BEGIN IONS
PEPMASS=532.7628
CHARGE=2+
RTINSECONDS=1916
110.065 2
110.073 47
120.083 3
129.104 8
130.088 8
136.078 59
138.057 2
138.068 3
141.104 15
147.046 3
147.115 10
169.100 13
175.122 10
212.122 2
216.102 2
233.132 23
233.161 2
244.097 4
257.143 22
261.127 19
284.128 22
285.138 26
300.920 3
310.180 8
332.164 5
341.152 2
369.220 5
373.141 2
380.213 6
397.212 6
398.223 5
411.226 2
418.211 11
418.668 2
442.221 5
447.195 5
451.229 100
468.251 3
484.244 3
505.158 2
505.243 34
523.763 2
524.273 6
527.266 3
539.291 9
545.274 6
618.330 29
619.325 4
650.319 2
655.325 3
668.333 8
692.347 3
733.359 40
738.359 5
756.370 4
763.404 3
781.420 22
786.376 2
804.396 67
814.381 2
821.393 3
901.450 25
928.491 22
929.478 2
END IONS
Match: YPADLSGGER
Certainty: secure, 99%
Runners-up: nothing close
Elemental formula: C45H69N13O17; Calculated monoisotopic mass: 1063.4934 Da; Precursor error: +16.5 ppm; Intensity explained: 63%; Protein match: Putative hemin import ATP-binding protein HrtA (bceA, A0A1D2KUT7); Protein's organism: Brochothrix thermosphacta
Assignments: y9^2 451.229, y8 804.396, imm. Y 136.078, y7 733.359, y5 505.243, y6 618.330, y9 901.450, a2 233.132, internal PAD 284.128, b2 261.127, internal PA-CO 141.104, internal PA 169.100, y4 418.211, y1 175.122, internal PADL 397.212, b4 447.195, y9-H2O^2 442.221, b3 332.164, internal GGE 244.097, internal PADLS 484.244
Probable second peptide in the scan: HFIEAGTYK (2+), giving y1 147.115, b2 285.138, y2 310.180, b3 398.223, y4 468.251, b4 527.266, y5 539.291, b6 655.325, y6 668.333, y7 781.420, y8 928.491

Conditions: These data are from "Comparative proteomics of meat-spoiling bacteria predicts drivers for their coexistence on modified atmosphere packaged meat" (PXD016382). Experimental condition: material: bacterial cells; medium: meat simulation medium; time: exponential growth phase. Protein cleavage by trypsin. Recorded with HCD fragmentation (instrument: Q Exactive HF-X).